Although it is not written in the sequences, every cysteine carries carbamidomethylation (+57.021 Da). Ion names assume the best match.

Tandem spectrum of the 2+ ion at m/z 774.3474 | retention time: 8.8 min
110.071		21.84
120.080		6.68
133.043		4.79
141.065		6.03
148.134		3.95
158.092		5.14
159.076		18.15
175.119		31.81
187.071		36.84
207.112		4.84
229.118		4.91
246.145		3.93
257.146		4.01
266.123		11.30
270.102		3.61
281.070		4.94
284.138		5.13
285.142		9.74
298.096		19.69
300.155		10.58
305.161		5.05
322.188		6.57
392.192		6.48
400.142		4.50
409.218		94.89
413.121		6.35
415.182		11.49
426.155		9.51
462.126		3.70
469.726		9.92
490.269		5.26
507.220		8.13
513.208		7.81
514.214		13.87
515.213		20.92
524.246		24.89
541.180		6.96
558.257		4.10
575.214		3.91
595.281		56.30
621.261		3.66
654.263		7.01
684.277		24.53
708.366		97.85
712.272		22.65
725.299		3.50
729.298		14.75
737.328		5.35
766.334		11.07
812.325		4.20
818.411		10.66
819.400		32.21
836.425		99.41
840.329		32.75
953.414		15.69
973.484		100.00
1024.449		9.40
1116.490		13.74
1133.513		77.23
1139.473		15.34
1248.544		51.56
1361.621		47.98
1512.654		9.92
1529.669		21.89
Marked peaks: 110.071 H immonium, 120.080 F immonium, 133.043 C(cam) immonium, 158.092 y1-NH3, 159.076 a2, 175.119 y1, 187.071 b2, 229.118 int(LD), 266.123 int(HQ), 270.102 int(CH-CO), 298.096 int(CH), 300.155 b3, 305.161 y2-NH3, 322.188 y2, 392.192 y3-NH3, 409.218 y3, 413.121 int(DCH), 415.182 b4, 426.155 int(CHQ), 507.220 y4-NH3, 524.246 y4, 541.180 int(DCHQ), 558.257 y9-H2O 2+, 575.214 b5, 595.281 y5, 684.277 a6, 708.366 y6, 712.272 b6, 737.328 y12-NH3 2+, 818.411 y7-H2O, 819.400 y7-NH3, 836.425 y7, 840.329 b7, 953.414 b8, 973.484 y8, 1024.449 b9, 1116.490 y9-NH3, 1133.513 y9, 1139.473 b10, 1248.544 y10, 1361.621 y11
Hits:
1) GELDCHQLADSFR, probability 0.99
Formula: C64H98N20O23S
Error: -2.1 ppm
Share of listed intensity explained: 85%
Bond coverage: 11 of 12
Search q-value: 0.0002
Precursor neutral mass: 1546.680 Da
Order taken from the database: G1-E2

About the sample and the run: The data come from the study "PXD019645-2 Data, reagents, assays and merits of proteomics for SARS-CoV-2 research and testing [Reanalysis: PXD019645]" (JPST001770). Digestion enzyme: trypsin. Analysis was carried out on Orbitrap Fusion Lumos.